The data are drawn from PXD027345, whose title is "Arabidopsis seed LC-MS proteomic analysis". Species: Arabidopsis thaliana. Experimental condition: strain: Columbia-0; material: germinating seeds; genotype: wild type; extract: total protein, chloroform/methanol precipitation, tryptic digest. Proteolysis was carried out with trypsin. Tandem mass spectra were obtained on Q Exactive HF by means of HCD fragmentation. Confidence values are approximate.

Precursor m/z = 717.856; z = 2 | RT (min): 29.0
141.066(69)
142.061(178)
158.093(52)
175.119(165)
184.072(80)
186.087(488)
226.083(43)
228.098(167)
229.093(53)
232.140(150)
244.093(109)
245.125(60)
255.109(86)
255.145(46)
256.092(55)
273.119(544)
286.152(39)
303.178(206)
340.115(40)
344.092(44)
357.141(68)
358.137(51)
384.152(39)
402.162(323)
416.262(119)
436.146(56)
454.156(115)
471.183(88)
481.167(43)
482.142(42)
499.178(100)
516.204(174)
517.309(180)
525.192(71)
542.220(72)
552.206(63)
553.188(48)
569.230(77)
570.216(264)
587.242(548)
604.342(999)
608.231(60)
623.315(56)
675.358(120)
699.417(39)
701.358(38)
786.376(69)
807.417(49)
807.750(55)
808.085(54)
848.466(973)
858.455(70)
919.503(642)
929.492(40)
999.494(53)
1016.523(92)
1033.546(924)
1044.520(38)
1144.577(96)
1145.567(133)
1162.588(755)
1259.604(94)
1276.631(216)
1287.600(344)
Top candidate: [Carbamidomethyl]-TNENAMISTLAGR [40%]
Neutral mass: 1433.697 Da
Marked peaks:
ion	m/z
y6	604.34
y8	848.47
y10	1033.55
y11	1162.59
y9	919.50
b5	587.24
b2	273.12
internal NA	186.09
b3	402.16
b5-NH3	570.22
y12	1276.63
y3	303.18
y5	517.31
b4	516.20
y1	175.12
y2	232.14
y11-NH3	1145.57
y4	416.26
internal NE	244.09
b4-NH3	499.18
y11-H2O	1144.58
y12-NH3	1259.60
y10-NH3	1016.52
b2-H2O	255.11
b5-H2O	569.23
a2	245.13
b2-NH3	256.09
y1-NH3	158.09
internal NEN	358.14
internal NE-H2O	226.08
y3-NH3	286.15
b3-H2O	384.15
y7-H2O	699.42